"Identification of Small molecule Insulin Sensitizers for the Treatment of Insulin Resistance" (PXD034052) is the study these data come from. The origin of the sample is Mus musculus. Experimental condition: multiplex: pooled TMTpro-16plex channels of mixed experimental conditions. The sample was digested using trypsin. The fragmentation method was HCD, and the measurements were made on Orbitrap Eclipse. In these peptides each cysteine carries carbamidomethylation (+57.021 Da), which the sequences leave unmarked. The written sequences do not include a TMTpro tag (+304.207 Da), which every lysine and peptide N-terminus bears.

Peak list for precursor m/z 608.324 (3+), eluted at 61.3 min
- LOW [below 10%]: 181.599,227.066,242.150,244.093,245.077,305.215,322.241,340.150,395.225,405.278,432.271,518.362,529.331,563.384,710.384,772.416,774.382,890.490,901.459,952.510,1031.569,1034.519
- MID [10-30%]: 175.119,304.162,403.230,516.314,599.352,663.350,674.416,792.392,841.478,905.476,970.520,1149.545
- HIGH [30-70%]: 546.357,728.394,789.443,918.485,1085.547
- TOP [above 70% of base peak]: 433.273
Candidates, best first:
* QLQDELEM[Oxidation]LVER, probability 99%
Chemical formula: C71[13C]7H132N18[15N]2O27S
Share of listed intensity explained: 93%
Bonds covered: 11 of 11
Source protein: 26S proteasome non-ATPase regulatory subunit 2 (Psmd2, Q8VDM4)
Residues: 51-62
Interpreted peaks: 433.273 b1+, 546.357 b2+, 728.394 y6-CH4SO+, 918.485 b5+, 1085.547 y9-CH4SO+, 789.443 b4+, 841.478 y7-CH4SO+, 792.392 y6+, 599.352 y5-CH4SO+, 674.416 b3+, 516.314 y4+, 663.350 y5+, 403.230 y3+, 175.119 y1+, 304.162 y2+, 905.476 y7+, 1149.545 y9+, 970.520 y8-CH4SO+, 245.077 int(DE), 518.362 a2+, 405.278 a1+, 901.459 b5-NH3+, 529.331 b2-NH3+, 305.215 tag ion, 244.093 int(QD), 772.416 b4-NH3+, 1031.569 b6+, 890.490 a5+, 1034.519 y8+, 227.066 int(DE-H2O), 774.382 y6-H2O+, 242.150 int(LQ)